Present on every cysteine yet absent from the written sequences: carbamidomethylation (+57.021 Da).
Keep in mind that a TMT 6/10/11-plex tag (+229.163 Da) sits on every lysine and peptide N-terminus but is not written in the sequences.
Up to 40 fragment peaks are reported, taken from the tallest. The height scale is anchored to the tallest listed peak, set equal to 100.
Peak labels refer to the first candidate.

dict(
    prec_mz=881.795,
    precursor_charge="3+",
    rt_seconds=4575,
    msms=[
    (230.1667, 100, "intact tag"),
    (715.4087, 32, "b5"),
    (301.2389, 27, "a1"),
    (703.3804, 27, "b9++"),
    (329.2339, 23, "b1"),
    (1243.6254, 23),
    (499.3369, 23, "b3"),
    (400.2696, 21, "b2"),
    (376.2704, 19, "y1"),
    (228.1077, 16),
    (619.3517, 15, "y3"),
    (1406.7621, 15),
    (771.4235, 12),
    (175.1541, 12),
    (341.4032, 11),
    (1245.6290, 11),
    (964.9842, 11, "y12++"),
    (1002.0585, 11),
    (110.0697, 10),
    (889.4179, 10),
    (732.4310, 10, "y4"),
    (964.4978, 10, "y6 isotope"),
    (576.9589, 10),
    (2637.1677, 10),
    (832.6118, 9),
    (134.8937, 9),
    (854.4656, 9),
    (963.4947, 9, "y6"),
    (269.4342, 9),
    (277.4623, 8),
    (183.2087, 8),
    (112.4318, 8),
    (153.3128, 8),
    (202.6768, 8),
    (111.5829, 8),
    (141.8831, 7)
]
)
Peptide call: VAVTDMKSDFQACLNEK
Probability: 99%
Elemental formula: C106[13C]12H194N25[15N]3O35S2
Intensity explained: 57%
Cleavages seen: 9 of 16
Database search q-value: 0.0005
Order not fixed by the main ion series: T4-D5, M6-D9, F10-Q11, A12-C13, N15-E16

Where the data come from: Source species: Mus musculus. Conditions of this sample: run type: fraction series; material: striatum; mixed conditions: vehicle + L-dopa and sitagliptin + L-dopa; fraction: fraction 09. The peptides come from proteins digested with trypsin. Instrument: Orbitrap Exploris 240; fragmentation: HCD.